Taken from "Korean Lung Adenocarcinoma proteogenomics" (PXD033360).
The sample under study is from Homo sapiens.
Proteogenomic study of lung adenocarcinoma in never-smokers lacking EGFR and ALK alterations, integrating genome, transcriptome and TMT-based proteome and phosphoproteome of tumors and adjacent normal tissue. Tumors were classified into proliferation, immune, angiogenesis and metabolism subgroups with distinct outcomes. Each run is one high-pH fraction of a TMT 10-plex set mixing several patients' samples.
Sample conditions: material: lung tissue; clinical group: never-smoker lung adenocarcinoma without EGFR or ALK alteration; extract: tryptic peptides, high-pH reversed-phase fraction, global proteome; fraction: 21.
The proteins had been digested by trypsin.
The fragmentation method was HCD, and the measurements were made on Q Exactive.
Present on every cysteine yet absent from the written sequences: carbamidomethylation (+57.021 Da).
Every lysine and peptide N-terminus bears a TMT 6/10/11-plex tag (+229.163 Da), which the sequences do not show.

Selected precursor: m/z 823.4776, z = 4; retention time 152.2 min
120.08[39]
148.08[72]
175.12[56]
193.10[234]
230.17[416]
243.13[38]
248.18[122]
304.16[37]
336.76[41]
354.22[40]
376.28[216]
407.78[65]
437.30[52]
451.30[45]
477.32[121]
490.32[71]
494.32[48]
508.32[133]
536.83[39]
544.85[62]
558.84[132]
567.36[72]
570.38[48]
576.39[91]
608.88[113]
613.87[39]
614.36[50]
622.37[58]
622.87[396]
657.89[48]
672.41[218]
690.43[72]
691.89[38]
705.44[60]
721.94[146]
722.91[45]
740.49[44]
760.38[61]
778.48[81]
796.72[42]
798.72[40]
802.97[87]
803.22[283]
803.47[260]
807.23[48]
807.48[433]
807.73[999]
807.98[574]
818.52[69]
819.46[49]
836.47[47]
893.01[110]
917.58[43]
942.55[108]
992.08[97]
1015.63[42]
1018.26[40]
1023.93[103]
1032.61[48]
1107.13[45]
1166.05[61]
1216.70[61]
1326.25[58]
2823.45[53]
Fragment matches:
mz,ion
376.28,y1
477.32,y2
576.39,y3
705.44,y4
818.52,y5
917.58,y6
1032.61,y7
1216.70,y9
407.78,b3^2
451.30,b4^2
1015.63,b5
508.32,b5^2
558.84,b6^2
622.87,b7^2
672.41,b8^2
721.94,b9^2
778.48,b10^2
613.87,b7-H2O^2
614.36,b7-NH3^2
807.48,parent-CH4SO^4
230.17,cleaved tag
807.73,parent-CH4SO^4 isotope
807.98,parent-CH4SO^4 2nd isotope
Candidate sequences:
* KLNSNTQVVLLSATM[Oxidation]PSDVLEVTK, probability 0.98
Precursor mass error: +1.1 ppm | Share of listed intensity explained: 59% | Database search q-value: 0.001 | From protein: Eukaryotic initiation factor 4A-I (EIF4A1, P60842) | Observed mass: 3289.881 Da